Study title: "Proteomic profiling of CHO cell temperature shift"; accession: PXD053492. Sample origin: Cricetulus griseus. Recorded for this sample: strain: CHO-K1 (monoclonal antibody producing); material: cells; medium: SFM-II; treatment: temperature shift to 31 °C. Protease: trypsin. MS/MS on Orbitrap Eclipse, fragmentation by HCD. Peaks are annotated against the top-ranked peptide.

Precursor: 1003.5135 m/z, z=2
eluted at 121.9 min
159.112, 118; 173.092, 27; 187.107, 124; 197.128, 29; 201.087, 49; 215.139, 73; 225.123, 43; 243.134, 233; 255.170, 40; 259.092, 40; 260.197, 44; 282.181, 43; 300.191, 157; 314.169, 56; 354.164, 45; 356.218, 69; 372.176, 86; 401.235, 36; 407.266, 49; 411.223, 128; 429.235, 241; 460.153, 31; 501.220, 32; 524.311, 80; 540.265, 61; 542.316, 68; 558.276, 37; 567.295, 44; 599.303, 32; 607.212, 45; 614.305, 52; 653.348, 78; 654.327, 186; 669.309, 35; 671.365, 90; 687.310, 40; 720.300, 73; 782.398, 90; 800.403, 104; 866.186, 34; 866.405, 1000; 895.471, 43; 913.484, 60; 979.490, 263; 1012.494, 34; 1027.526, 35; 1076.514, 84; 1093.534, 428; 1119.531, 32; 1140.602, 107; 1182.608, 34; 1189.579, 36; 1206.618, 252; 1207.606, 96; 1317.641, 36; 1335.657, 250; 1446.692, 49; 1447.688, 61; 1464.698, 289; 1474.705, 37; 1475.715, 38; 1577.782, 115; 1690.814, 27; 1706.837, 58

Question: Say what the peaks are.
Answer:
y2+ 260.197
y3+ 407.266
y4+ 567.295
y5+ 654.327
y7+ 866.405
y8+ 979.490
y9+ 1093.534
y10+ 1206.618
y11+ 1335.657
y12+ 1464.698
y13+ 1577.782
y14+ 1706.837
b2+ 187.107
b3+ 300.191
b4+ 429.235
b5+ 542.316
b6+ 671.365
b7+ 800.403
b8+ 913.484
b9+ 1027.526
b10+ 1140.602
y9-NH3+ 1076.514
y10-NH3+ 1189.579
y11-H2O+ 1317.641
y12-H2O+ 1446.692
y12-NH3+ 1447.688
b3-H2O+ 282.181
b4-H2O+ 411.223
b5-H2O+ 524.311
b6-H2O+ 653.348
b7-H2O+ 782.398
b8-H2O+ 895.471
a2+ 159.112
internal IE-CO 215.139
internal IE-H2O 225.123
internal IE 243.134
internal EE 259.092
internal ELE-H2O 354.164
internal IEL 356.218
internal ELE 372.176
internal ELEE 501.220
internal PDSC[+57.0215]F 607.212
internal PDSC[+57.0215]FL 720.300

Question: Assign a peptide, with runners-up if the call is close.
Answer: SVIELEELNLPDSC[+57.0215]FLK [0.90]